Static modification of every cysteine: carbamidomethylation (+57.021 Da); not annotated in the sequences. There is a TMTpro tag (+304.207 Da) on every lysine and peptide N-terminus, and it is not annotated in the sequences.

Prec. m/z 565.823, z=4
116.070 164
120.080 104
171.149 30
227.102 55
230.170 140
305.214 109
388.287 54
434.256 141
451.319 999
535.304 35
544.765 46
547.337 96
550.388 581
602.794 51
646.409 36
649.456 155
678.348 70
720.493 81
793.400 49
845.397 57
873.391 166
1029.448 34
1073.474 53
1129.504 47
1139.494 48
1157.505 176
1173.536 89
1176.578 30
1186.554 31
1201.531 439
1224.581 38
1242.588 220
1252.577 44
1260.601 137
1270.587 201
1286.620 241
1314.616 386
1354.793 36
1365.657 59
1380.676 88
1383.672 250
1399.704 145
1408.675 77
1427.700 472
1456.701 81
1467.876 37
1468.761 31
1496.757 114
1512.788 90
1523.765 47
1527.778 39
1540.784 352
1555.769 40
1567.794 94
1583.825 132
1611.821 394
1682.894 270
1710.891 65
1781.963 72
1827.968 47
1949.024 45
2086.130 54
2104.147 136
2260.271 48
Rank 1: ETSGNLEQLLLAVVK with a calcium ion in place of two protons (+37.947 Da) (unlocalised)
Probability: 90%
Protein match: Annexin A5 (Anxa5, P48036) | Protein positions: 226-240 | Precursor neutral mass: 2259.263 Da
Fragment annotation: 451.319 is y1 +K; 550.388 is y2 +V; 649.456 is y3 +V; 720.493 is y4 +A; 1354.793 is y9; 1467.876 is y10 +L; 434.256 is b1 +E; 535.304 is b2 +T; 793.400 is b5 +SGN; 1073.474 is b7 +LE[Cation:Ca]; 1201.531 is b8 +Q; 1314.616 is b9 +L; 1427.700 is b10 +L; 1540.784 is b11 +L; 1611.821 is b12 +A; 1710.891 is b13 +V; 1523.765 is b11-NH3; 1173.536 is a8; 1286.620 is a9; 1399.704 is a10; 1512.788 is a11; 1583.825 is a12; 1682.894 is a13; 2260.271 is precursor; 305.214 is whole tag

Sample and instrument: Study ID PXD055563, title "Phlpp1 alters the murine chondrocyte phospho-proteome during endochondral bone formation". Species of origin: Mus musculus. Conditions of this sample: material: chondrocytes; extract: total protein (unenriched); fraction: 01. Proteins were digested with trypsin. Tandem mass spectra were obtained on Orbitrap Fusion Lumos.